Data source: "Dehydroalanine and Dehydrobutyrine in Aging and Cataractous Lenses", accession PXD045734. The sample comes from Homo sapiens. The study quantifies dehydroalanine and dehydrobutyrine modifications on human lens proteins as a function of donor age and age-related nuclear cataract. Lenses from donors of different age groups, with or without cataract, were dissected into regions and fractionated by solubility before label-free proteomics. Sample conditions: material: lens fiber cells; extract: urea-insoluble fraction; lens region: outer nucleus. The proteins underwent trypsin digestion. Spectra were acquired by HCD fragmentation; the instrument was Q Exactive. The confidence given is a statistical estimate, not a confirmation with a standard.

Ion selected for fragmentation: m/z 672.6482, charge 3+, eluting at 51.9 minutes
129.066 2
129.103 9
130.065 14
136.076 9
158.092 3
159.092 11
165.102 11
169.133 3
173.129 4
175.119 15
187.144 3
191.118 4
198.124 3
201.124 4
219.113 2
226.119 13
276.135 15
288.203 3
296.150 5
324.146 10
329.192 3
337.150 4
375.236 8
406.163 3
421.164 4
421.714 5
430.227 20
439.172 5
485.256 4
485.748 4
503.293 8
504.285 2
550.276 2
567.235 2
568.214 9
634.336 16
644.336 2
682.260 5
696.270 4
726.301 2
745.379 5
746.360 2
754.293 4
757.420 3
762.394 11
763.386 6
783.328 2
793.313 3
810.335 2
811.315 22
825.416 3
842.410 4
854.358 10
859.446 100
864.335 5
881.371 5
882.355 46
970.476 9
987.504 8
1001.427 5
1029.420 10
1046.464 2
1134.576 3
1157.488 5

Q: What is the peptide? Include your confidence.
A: HWN[Deamidated]EWGAFQPQMQSLR
Match probability: 0.99

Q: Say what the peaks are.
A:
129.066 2 int. GA
129.103 9 ?
130.065 14 ?
136.076 9 ?
158.092 3 y1-17
159.092 11 Imm-W
165.102 11 ?
169.133 3 ?
173.129 4 int. SL-28
175.119 15 y1
187.144 3 ?
191.118 4 int. AF-28
198.124 3 int. QP-28
201.124 4 int. SL
219.113 2 int. AF
226.119 13 int. QP
276.135 15 int. FQ
288.203 3 y2
296.150 5 a2
324.146 10 b2
329.192 3 ?
337.150 4 ?
375.236 8 y3
406.163 3 b6^2
421.164 4 b3-18
421.714 5 y7-17^2
430.227 20 y7^2
439.172 5 b3
485.256 4 y8-18^2
485.748 4 y8-17^2
503.293 8 y4
504.285 2 ?
550.276 2 ?
567.235 2 ?
568.214 9 b4
634.336 16 y5
644.336 2 ?
682.260 5 ?
696.270 4 ?
726.301 2 a5
745.379 5 ?
746.360 2 ?
754.293 4 b5
757.420 3 ?
762.394 11 y6
763.386 6 ?
783.328 2 ?
793.313 3 b6-18
810.335 2 ?
811.315 22 b6
825.416 3 ?
842.410 4 ?
854.358 10 a7
859.446 100 y7
864.335 5 b7-18
881.371 5 ?
882.355 46 b7
970.476 9 y8-17
987.504 8 y8
1001.427 5 a8
1029.420 10 b8
1046.464 2 ?
1134.576 3 y9
1157.488 5 b9

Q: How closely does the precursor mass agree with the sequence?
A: Calculated m/z: 672.6442; error: +5.9 ppm.